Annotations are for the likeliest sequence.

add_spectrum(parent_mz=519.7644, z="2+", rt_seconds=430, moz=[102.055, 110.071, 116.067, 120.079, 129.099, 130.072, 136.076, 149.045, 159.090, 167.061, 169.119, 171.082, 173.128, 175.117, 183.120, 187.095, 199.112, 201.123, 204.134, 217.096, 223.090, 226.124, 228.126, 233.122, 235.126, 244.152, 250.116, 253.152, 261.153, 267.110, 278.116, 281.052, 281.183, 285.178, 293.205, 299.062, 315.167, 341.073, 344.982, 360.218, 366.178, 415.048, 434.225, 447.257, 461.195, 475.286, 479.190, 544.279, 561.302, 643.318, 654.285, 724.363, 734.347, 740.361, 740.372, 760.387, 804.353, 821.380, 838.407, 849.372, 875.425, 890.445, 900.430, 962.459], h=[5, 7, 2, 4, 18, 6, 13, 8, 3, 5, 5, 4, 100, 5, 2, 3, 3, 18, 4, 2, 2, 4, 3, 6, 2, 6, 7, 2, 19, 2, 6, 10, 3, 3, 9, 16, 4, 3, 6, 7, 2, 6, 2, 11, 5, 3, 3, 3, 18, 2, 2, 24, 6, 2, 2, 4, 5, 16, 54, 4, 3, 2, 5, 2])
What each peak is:
m/z 204.134: y2
m/z 261.153: y3
m/z 360.218: y4
m/z 447.257: y5
m/z 561.302: y6
m/z 724.363: y7
m/z 838.407: y8
m/z 201.123: b2
m/z 315.167: b3
m/z 544.279: y6-17
m/z 821.380: y8-17
m/z 173.128: a2
m/z 250.116: internal-NY-28
m/z 278.116: internal-NY
m/z 479.190: internal-NYNS
m/z 136.076: imm. Y
Top hit: SLNYNSVGGK, probability 0.99
Formula: C44H71N13O16
Calculated monoisotopic mass: 1037.5142 Da
Intensity explained: 59%
Bond coverage: 7 of 9
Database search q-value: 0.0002
Order taken from the database: S1-L2, G9-K10

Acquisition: enzyme=trypsin.